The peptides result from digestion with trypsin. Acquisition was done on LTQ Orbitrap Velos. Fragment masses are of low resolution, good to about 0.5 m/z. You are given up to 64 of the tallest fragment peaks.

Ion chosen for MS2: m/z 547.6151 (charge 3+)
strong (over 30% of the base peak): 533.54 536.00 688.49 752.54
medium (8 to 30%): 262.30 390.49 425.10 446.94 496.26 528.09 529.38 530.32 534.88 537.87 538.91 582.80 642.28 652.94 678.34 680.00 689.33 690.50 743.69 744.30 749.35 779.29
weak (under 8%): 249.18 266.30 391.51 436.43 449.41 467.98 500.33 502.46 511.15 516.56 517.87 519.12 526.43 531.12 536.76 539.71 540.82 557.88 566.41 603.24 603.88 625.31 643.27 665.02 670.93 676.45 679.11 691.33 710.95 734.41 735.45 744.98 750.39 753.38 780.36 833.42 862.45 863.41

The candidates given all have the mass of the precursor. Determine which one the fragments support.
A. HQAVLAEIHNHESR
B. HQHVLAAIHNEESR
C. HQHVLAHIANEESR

Answer: A
Looking at matched b and y ions, we get 18 for A, 7 for B and 7 for C.

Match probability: 99%
Fragment assignments: 262.30: y2 | 528.09: y4 | 642.28: y5 | 779.29: y6 | 446.94: y7(2+) | 652.94: y11(2+) | 688.49: y12(2+) | 752.54: y13(2+) | 749.35: b7 | 862.45: b8 | 500.33: b9(2+) | 690.50: b12(2+) | 537.87: y9-H2O(2+) | 643.27: y5 M+1 | 750.39: b7 M+1 | 780.36: y6 M+1 | 863.41: b8 M+1